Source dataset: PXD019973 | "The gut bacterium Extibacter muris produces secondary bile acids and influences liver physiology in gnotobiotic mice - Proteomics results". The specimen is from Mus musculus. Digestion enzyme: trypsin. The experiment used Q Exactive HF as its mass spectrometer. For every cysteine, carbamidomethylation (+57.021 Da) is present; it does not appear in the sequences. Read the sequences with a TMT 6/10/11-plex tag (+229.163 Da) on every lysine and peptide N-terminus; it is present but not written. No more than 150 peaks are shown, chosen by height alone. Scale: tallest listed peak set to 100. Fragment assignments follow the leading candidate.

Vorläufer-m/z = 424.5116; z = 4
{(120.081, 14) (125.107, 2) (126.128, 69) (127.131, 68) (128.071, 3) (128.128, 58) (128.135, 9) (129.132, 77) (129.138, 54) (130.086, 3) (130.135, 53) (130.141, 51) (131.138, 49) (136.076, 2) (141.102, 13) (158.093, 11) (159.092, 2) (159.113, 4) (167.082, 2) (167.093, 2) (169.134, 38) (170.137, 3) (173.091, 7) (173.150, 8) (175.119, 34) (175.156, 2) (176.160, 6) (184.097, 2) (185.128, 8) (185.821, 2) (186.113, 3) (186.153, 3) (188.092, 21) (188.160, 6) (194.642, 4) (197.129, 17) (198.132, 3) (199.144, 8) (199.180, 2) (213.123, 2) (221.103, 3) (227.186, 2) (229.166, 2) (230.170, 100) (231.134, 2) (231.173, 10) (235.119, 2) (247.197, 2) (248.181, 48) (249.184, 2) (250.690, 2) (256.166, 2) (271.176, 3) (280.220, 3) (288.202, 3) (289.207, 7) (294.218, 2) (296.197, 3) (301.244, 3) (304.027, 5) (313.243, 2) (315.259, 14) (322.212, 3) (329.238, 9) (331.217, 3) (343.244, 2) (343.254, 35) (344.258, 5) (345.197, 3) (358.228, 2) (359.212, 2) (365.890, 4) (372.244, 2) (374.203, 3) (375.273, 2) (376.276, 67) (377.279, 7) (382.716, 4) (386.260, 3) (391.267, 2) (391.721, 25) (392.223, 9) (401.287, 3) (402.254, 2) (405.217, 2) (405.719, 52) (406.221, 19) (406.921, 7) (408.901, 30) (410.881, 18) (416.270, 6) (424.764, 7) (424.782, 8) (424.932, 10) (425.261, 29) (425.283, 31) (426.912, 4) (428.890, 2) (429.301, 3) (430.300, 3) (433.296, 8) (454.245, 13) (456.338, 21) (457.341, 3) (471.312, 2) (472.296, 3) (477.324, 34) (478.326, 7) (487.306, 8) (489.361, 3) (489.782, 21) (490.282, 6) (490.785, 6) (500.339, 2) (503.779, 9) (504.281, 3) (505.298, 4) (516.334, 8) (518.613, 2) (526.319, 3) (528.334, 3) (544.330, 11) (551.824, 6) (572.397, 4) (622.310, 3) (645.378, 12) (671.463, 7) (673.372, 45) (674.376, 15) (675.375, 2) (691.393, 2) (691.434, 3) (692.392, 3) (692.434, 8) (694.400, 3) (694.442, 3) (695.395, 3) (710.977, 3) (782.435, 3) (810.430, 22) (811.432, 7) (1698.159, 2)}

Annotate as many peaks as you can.
126.128: tag reporter
127.131: tag reporter
128.128: tag reporter
128.135: tag reporter
129.132: tag reporter
129.138: tag reporter
130.135: tag reporter
130.141: tag reporter
131.138: tag reporter
230.170: tag ion
231.173: tag ion M+1
296.197: int. PVV
301.244: a1
329.238: b1
376.276: y1
377.279: y1 M+1
386.260: y5-NH3++
405.719: b5++
406.221: b5++ M+1
416.270: b2
454.245: b6++
477.324: y2
478.326: y2 M+1
503.779: b7++
504.281: b7++ M+1
516.334: a3
526.319: b3-H2O
544.330: b3
572.397: y3-H2O
645.378: a4
671.463: y4-H2O
673.372: b4
674.376: b4 M+1
675.375: b4 M+2
782.435: a5
810.430: b5
811.432: b5 M+1

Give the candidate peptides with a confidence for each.
VSQEHPVVLTK
Confidence: 99%

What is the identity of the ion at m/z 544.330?
At m/z 544.330: b3, corresponding to the first 3 residues (VSQ), charge 1+.